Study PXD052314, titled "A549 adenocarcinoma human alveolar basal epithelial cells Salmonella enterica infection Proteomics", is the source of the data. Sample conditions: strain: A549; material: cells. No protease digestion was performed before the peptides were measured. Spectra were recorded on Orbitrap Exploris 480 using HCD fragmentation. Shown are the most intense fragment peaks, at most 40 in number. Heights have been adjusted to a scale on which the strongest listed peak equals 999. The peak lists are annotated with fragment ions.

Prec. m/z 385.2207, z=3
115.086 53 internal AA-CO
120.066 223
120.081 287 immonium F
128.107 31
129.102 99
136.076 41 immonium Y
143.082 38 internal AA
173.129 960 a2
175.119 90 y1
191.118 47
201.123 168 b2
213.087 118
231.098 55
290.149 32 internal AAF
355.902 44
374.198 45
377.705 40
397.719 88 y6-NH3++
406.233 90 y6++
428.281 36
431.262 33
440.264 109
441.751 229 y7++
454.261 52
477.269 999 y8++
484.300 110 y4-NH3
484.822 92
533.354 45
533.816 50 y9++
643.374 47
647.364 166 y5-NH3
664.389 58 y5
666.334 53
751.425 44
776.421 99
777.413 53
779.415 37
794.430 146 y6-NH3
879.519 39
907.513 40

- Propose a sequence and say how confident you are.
  SLAAFYGRLR
Confidence: 99%

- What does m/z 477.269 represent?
  Assignment for m/z 477.269: y8++, i.e. the last 8 residues (AAFYGRLR), charge 2+.

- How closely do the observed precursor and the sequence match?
  That is an error of -0.1 ppm, since the calculated m/z is 385.2207.